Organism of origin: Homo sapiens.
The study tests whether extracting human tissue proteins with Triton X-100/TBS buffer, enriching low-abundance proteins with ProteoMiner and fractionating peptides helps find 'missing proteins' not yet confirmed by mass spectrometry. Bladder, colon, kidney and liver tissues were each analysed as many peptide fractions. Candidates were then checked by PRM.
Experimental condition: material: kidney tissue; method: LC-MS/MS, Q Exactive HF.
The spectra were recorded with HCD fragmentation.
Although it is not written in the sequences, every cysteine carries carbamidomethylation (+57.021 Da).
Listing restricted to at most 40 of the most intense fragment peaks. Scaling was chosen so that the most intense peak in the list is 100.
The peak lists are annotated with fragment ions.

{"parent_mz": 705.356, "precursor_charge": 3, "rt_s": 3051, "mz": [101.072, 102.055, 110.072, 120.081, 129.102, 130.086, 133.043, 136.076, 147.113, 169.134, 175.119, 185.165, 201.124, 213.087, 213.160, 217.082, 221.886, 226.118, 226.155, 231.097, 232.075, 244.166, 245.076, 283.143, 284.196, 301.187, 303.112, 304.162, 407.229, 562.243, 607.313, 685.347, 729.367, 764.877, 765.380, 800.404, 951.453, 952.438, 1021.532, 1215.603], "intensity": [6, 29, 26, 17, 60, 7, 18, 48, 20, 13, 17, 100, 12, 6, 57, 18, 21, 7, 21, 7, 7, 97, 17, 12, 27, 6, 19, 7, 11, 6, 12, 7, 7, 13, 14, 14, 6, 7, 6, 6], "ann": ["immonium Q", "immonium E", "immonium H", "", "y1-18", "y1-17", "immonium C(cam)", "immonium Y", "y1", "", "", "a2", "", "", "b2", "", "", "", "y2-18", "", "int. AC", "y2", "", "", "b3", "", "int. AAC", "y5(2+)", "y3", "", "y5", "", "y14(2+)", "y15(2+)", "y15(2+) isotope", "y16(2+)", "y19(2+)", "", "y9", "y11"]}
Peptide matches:
- LVAACAAGGQGHAMIVEAYPK - firm
Modified residues: only the fixed ones
Elemental formula: C92H148N26O27S2
Theoretical neutral mass: 2113.0449 Da
Explained intensity: 79%
From protein: Trifunctional enzyme subunit beta, mitochondrial (HADHB, P55084)
Position in protein: 454-474
Taxon: Homo sapiens
Observed mass: 2113.046 Da
Stretches of unproven order: L1-V2, A4-C5, G8-Q10, G11-H12, A13-V16, E17-A18